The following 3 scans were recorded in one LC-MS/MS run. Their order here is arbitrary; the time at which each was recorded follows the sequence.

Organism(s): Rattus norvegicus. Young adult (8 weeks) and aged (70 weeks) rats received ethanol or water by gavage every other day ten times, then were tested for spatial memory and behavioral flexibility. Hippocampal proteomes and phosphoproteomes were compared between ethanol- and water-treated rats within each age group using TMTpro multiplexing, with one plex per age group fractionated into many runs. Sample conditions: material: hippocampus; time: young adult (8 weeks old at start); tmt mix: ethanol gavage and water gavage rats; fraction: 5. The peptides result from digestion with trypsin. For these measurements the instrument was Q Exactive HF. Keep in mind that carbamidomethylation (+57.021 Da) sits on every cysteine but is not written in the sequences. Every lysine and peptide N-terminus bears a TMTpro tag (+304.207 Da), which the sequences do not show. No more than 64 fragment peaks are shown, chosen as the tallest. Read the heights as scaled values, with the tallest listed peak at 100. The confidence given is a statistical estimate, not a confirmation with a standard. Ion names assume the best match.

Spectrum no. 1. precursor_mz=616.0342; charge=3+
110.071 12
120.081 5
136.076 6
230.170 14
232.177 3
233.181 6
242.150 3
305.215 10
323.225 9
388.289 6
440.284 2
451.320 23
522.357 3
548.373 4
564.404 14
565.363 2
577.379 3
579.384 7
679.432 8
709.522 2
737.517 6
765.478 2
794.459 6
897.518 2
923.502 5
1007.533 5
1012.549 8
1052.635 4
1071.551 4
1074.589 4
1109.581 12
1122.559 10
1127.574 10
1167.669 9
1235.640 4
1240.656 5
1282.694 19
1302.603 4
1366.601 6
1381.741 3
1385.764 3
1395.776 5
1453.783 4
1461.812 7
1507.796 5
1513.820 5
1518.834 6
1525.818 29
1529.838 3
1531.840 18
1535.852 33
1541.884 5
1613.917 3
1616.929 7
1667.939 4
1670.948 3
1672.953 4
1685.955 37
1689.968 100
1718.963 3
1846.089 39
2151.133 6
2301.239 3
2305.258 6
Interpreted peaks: {"intact tag": 305.215, "y1": 451.320, "y2": 564.404, "y3": 679.432, "a1": 709.522, "b1": 737.517, "y4": 794.459, "y5": 923.502, "b3": 1052.635, "y6": 1109.581, "b4": 1167.669, "b5": 1282.694, "b6": 1395.776, "prec": 1846.089}
Interpretation: KWEDDLK (prob. 99%)
Retention time: 63.0 min

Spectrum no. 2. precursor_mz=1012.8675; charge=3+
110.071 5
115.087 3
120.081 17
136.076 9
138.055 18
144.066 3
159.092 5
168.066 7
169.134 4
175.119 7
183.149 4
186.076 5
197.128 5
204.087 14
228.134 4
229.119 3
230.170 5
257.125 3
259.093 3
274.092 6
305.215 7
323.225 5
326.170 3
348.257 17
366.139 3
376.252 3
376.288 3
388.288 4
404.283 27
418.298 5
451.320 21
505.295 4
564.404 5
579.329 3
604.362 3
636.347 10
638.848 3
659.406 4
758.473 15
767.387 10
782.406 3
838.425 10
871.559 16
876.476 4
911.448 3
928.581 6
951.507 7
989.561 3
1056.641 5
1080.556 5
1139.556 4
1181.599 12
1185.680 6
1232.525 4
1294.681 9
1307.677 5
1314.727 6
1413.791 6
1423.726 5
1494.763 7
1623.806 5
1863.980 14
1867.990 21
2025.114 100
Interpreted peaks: {"imm F": 120.081, "y1": 175.119, "intact tag": 305.215, "a1": 376.288, "b1": 404.283, "y5": 579.329, "y6": 636.347, "b4": 659.406, "b5": 758.473, "y7": 767.387, "y8": 838.425, "b6": 871.559, "b7": 928.581, "y9": 951.507, "b8": 1056.641, "y10": 1080.556, "y11": 1181.599, "b9": 1185.680, "y12": 1294.681, "b10": 1314.727, "b11": 1413.791, "y13": 1423.726, "y14": 1494.763, "y15": 1623.806}
Interpretation: VPGTVLGQEEVEAELTELAMGFLGSR (prob. 99%)
Retention time: 108.6 min

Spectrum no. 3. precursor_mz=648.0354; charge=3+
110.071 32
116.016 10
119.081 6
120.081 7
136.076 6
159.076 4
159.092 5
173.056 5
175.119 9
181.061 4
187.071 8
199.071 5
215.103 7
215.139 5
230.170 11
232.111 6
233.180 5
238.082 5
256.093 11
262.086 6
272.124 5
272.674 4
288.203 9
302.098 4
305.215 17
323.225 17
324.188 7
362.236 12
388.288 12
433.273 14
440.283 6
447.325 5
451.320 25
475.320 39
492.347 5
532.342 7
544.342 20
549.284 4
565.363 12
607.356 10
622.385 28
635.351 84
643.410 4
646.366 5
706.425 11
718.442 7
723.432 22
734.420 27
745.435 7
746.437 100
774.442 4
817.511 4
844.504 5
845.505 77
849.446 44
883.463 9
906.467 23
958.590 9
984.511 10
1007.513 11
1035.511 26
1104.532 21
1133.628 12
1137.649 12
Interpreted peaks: {"intact tag": 305.215, "b1": 433.273, "y1": 451.320, "b2": 532.342, "y2": 565.363, "y3": 622.385, "a4": 718.442, "y4": 723.432, "b4": 746.437, "a5": 817.511, "b5": 845.505, "y5": 883.463, "b6": 958.590, "y6": 984.511}
Interpretation: QVDVVITCTGNK (prob. 99%)
Retention time: 71.1 min